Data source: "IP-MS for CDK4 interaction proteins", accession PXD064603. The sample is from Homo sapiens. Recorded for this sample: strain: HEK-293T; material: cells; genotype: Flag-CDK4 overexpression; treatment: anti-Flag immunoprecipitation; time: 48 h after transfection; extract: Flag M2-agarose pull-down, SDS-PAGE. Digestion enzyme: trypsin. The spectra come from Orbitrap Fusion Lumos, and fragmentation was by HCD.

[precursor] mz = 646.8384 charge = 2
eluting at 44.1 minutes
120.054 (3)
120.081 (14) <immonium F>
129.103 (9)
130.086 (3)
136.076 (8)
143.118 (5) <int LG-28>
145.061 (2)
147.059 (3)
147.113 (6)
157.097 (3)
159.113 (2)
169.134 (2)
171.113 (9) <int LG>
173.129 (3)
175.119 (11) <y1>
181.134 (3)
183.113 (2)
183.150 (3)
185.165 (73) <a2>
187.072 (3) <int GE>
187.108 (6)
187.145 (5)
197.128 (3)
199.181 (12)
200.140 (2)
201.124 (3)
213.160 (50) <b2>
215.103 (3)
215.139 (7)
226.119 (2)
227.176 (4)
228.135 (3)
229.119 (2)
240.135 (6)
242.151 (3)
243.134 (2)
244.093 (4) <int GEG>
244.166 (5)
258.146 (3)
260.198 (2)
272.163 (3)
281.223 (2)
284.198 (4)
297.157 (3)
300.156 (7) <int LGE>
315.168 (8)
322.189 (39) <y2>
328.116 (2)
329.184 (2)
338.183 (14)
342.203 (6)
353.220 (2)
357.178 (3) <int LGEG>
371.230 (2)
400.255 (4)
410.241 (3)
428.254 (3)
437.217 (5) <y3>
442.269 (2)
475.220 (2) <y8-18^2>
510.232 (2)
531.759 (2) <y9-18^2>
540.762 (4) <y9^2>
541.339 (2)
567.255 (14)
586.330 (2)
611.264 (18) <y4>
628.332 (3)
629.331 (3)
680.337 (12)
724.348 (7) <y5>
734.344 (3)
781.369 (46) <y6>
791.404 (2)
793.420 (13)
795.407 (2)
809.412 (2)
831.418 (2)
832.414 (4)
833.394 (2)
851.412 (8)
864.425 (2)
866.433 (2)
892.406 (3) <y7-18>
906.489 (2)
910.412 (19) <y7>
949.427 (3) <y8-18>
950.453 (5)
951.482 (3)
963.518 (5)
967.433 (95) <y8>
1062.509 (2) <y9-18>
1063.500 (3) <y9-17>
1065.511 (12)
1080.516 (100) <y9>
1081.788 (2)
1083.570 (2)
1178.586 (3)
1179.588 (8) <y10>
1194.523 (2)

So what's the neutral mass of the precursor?
Multiplying (m/z − 1.00728) by 2 gives a neutral mass of 1291.662 Da.

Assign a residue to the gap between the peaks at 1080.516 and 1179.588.
The observed gap, 99.072, agrees with the residue mass of valine (V), 99.068.

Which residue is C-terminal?
R = arginine.

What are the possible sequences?
LVLGEGLC[Propionamide]DFR (confidence 90%)

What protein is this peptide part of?
Rab11 family-interacting protein 1 (RAB11FIP1, Q6WKZ4), residues 1021 to 1031.

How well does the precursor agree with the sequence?
The calculated m/z comes out at 646.8370, for an error of +2.2 ppm.

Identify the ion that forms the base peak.
The signal at m/z 1080.516 is annotated y9: the last 9 residues (LGEGLCDFR), charge 1+.